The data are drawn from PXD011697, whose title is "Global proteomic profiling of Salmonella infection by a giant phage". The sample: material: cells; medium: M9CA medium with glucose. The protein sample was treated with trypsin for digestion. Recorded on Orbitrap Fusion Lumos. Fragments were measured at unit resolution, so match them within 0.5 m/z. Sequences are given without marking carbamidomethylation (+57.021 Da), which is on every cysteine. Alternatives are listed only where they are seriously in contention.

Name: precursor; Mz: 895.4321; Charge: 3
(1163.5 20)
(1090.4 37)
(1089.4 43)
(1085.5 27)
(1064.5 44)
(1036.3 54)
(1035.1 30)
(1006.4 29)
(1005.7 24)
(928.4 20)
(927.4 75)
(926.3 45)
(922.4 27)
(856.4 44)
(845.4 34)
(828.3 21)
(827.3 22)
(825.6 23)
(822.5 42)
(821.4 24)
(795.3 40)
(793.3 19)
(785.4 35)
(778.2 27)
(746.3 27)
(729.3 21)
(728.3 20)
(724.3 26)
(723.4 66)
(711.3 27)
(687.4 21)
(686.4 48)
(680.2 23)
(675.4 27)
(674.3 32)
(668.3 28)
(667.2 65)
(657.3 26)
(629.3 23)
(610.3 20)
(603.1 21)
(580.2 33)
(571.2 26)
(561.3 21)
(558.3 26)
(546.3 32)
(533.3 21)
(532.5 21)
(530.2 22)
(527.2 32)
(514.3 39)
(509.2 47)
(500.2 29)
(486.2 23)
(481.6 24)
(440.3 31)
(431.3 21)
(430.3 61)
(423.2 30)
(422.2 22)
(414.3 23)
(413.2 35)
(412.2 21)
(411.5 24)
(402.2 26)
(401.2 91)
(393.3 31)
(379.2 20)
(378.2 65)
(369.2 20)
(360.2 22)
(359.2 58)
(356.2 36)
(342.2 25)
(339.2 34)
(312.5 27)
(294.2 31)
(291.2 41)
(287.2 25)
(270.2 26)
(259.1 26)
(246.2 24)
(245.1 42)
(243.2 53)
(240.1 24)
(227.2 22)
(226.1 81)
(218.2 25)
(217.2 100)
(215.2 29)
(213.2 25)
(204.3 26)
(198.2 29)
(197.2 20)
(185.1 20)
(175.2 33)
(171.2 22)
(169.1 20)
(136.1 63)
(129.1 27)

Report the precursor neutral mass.
By the relation M = (m/z − 1.00728) × 3, M is 2683.274 Da.

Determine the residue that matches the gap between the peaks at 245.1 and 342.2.
They sit 97.1 apart, and that matches proline (P) (residue mass 97.1).

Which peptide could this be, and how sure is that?
MIPFNAPPVVGTELEYMQSAMSSGK
ID confidence: confident, 99%

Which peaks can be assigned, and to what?
129.1 is y1-H2O, 136.1 is Y immonium, 204.3 is y2, 217.2 is a2, 245.1 is b2, 291.2 is y3, 342.2 is b3, 378.2 is y4, 379.2 is y4 M+1, 509.2 is y5, 580.2 is y6, 657.3 is b6-NH3 or y12-H2O²⁺, 667.2 is y7, 668.3 is y7 M+1, 674.3 is b6, 795.3 is y8, 926.3 is y9, 1006.4 is y19²⁺, 1089.4 is y10, 1090.4 is y10 M+1

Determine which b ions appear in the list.
b2, b3 and b6.

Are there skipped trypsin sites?
The peptide contains none.

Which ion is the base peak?
The signal at m/z 217.2 is annotated a2: the first 2 residues (MI), charge 1+, minus CO.